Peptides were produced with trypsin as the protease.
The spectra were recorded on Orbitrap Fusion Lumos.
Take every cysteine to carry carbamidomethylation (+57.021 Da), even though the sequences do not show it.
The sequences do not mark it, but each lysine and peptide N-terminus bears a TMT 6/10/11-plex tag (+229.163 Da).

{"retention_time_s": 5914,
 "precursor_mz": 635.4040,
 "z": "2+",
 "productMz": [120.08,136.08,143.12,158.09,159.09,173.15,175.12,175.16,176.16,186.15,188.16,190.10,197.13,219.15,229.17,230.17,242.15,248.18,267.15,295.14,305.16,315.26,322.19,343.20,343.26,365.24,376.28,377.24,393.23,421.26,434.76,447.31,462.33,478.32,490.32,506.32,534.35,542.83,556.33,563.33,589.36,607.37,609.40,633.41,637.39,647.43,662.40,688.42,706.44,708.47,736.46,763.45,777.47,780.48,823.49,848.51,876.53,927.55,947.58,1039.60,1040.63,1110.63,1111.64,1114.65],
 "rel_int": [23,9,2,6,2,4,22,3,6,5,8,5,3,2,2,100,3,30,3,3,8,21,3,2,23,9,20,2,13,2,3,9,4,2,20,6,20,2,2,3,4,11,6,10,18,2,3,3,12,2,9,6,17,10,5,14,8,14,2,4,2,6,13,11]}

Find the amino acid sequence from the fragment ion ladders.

The precursor appears at m/z 635.4040 with charge 2+; its neutral mass is 1268.793 Da.

Beginning at water plus a proton (19.018), read the y ions from the C-terminus:
y1 376.28: +357.26 = K(+229.16)
y2 447.31: +71.03 = A
y3 534.35: +87.04 = S
y4 633.41: +99.06 = V
y5 780.48: +147.07 = F
y6 927.55: +147.07 = F
From the last y ion up to MH+: 342.25 = L/I with the terminal +229.16

b fragments, read from the N-terminus, starting with one proton (1.007):
b1 343.26: +342.25 = L/I with the terminal +229.16
b2 490.32: +147.06 = F
b3 637.39: +147.07 = F
b4 736.46: +99.07 = V
b5 823.49: +87.03 = S
What remains between the final b ion and the whole peptide (MH+, less water)? 428.30 = possibly A + K(+229.16) (order not shown)

matched_peptide = IFFVSAK; calculated_mass = 1268.790 Da. Caveat: nothing in these steps tells L from I.

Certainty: 0.99
Fragment annotation: immonium F 120.08 | tag ion 230.17 | a1 315.26 | b1 343.26 | y1 376.28 | y2 447.31 | a2 462.33 | b2 490.32 | y3 534.35 | a3 609.40 | y4 633.41 | b3 637.39 | a4 708.47 | b4 736.46 | y5 780.48 | b5 823.49 | y6 927.55
Further peaks fit a co-eluting peptide: YLTVAAVFR, charge 2, m/z 634.88; its peaks: y1 175.12 | y2 322.19 | y3 421.26 | b2 506.32 | y5 563.33 | b3 607.37 | y6 662.40 | b4 706.44 | y7 763.45 | b5 777.47 | b6 848.51 | y8 876.53 | b7 947.58